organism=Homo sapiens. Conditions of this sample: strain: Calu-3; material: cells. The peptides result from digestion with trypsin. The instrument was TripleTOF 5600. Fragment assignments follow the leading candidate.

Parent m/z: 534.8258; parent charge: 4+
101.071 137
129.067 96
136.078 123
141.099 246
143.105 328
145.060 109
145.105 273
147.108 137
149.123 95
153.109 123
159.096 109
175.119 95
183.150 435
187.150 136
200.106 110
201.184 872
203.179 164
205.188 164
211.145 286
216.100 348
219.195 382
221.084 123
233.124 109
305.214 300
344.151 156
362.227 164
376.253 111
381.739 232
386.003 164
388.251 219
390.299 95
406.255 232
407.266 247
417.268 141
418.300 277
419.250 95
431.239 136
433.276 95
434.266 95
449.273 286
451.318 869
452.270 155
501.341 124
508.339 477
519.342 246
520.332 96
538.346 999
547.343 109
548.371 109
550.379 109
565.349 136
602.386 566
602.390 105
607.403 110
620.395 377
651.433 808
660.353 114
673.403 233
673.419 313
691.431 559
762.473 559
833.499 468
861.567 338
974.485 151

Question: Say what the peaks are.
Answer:
451.318: y1 +K(itraq8)
538.346: y2 +S
651.433: y3 +L
861.567: y5 +PI
406.255: b1 +(itraq8)-T
519.342: b2 +L
620.395: b3 +T
691.431: b4 +A
762.473: b5 +A
833.499: b6 +A
520.332: y2-18
501.341: b2-18
602.386: b3-18
673.419: b4-18
129.067: internal-GA
145.060: internal-SG
183.150: internal-PI-28
211.145: internal-PI
101.071: Imm-Q
305.214: tag ion

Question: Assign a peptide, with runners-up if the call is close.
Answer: (itraq8)-TLTAAAVSGAQPILSK(itraq8)
Estimated confidence: very strong, 99%

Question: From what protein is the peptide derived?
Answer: Perilipin-3 (PLIN3, O60664), residues 69 to 84.